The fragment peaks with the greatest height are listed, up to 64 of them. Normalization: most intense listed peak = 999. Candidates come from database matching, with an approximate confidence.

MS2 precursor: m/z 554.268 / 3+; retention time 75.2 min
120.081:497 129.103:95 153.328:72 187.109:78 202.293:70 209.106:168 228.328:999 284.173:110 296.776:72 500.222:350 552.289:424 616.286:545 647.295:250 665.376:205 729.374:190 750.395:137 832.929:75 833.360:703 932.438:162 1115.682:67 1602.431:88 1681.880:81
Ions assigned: imm F at 120.081, y1-H2O at 129.103, b2 at 209.106, y2 at 284.173, b5 at 500.222, y6-CH4SO at 552.289, y6 at 616.286, b6 at 647.295, y7-CH4SO at 665.376, y7 at 729.374, b8 at 833.360, b9 at 932.438
Best match: HASGFFADVLGGM(ox)AHK
Assignment confidence: fairly high, 90%
Also possible: none close
Share of listed intensity explained: 68%; Bond coverage: 7 of 15; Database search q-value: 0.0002; Source protein: Porin (porB_2, A0AAX2J0L4); Organism: Kingella kingae; Measured neutral mass: 1659.782 Da

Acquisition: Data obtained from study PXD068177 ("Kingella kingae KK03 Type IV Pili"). Organism(s): Kingella kingae PYKK081. Conditions of this sample: strain: KK03; genotype: wild type; material: purified type IV pili; medium: chocolate agar. The proteins underwent trypsin digestion. Recorded on Orbitrap Exploris 480.